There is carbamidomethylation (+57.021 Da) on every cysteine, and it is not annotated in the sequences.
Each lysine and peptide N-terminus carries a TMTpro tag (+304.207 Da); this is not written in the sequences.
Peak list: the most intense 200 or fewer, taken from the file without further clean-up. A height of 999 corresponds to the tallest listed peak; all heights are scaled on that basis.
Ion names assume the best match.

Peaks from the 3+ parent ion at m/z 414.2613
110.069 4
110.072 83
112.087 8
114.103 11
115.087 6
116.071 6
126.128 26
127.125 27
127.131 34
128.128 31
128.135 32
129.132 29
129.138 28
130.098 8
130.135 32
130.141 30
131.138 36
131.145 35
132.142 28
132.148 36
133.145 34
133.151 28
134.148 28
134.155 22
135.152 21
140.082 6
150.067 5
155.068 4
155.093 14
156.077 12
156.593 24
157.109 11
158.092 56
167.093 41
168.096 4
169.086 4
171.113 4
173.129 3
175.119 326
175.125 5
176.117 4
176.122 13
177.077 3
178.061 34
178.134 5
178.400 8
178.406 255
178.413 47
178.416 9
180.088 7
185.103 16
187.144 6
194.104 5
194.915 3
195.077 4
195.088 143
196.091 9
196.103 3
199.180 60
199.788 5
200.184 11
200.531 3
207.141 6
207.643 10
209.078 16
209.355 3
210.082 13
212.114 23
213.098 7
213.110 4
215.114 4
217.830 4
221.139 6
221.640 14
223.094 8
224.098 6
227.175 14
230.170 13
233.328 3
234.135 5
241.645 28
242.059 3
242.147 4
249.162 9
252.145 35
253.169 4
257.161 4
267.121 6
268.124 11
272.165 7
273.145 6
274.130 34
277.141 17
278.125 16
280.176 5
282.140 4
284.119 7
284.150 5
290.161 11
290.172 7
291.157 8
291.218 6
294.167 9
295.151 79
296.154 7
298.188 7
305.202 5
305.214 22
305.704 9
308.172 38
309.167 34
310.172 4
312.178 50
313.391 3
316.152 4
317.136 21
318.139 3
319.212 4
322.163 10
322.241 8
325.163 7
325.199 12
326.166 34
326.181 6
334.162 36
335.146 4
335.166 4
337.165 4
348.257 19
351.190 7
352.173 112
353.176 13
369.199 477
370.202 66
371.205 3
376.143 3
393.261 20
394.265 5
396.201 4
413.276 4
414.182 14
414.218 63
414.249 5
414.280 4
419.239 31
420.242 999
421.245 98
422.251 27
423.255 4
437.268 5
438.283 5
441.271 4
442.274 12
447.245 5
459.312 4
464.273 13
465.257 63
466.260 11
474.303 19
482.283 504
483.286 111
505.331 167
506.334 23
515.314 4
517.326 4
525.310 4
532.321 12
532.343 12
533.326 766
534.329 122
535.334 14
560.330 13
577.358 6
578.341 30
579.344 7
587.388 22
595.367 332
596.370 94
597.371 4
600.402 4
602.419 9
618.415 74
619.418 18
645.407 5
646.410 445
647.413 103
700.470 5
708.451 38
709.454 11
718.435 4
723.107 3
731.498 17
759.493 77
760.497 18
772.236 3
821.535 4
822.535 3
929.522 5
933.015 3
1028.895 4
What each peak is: 110.072 [H immonium]; 112.087 [R-NH3 immonium]; 126.128 [tag reporter]; 127.125 [tag reporter]; 127.131 [tag reporter]; 128.128 [tag reporter]; 128.135 [tag reporter]; 129.132 [tag reporter]; 129.138 [tag reporter]; 130.135 [tag reporter]; 130.141 [tag reporter]; 131.138 [tag reporter]; 131.145 [tag reporter]; 132.142 [tag reporter]; 132.148 [tag reporter]; 133.145 [tag reporter]; 133.151 [tag reporter]; 134.148 [tag reporter]; 134.155 [tag reporter]; 135.152 [tag reporter]; 156.593 [y2++]; 157.109 [y1-H2O]; 158.092 [y1-NH3]; 167.093 [internal GH-CO]; 168.096 [internal GH-CO isotope]; 171.113 [internal IG]; 175.119 [y1]; 176.122 [y1 isotope]; 185.103 [y3++]; 195.088 [internal GH]; 196.091 [internal GH isotope]; 199.180 [internal IL-CO]; 200.184 [internal IL-CO isotope]; 227.175 [internal IL]; 241.645 [y4++]; 242.147 [y4++ isotope]; 294.167 [y2-H2O]; 295.151 [y2-NH3]; 296.154 [y2-NH3 isotope]; 298.188 [y5++]; 305.214 [intact tag]; 308.172 [internal IGH]; 312.178 [y2]; 351.190 [y3-H2O]; 352.173 [y3-NH3]; 353.176 [y3-NH3 isotope]; 369.199 [y3]; 370.202 [y3 isotope]; 371.205 [y3 2nd isotope]; 420.242 [b1]; 421.245 [b1 isotope]; 422.251 [b1 2nd isotope]; 423.255 [b1 3rd isotope]; 464.273 [y4-H2O]; 465.257 [y4-NH3]; 466.260 [y4-NH3 isotope]; 482.283 [y4]; 483.286 [y4 isotope]; 505.331 [a2]; 506.334 [a2 isotope]; 515.314 [b2-H2O]; 533.326 [b2]; 534.329 [b2 isotope]; 535.334 [b2 2nd isotope]; 578.341 [y5-NH3]; 579.344 [y5-NH3 isotope]; 595.367 [y5]; 596.370 [y5 isotope]; 597.371 [y5 2nd isotope]; 618.415 [a3]; 619.418 [a3 isotope]; 646.410 [b3]; 647.413 [b3 isotope]; 708.451 [y6]; 709.454 [y6 isotope]; 731.498 [a4]; 759.493 [b4]; 760.497 [b4 isotope]; 821.535 [y7]; 822.535 [y7 isotope]
Peptide: DILLIGHR - almost certain
Modified residues: only the fixed ones | Monoisotopic mass: 1239.7624 Da | Intensity explained: 82% | Bonds covered: 7 of 7 | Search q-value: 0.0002 | From protein: Cytoplasmic phosphatidylinositol transfer protein 1 (PITPNC1, Q9UKF7) | Position in protein: 210-217 | Organism: Homo sapiens | Observed mass: 1239.762 Da | Order not fixed by the main ion series: none

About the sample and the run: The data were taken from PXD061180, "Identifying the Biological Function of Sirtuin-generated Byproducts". Organism of origin: Homo sapiens. The sample: strain: HCT116; material: cell lysate; extract: soluble fraction after 48-58 °C heat gradient; multiplexed treatments: water control, O-acetyl-ADP-ribose, ADP-ribose, nicotinamide, NAD, AMP (1 mM each). enzyme=trypsin. For these measurements the instrument was Orbitrap Fusion Lumos and fragmentation was done by HCD.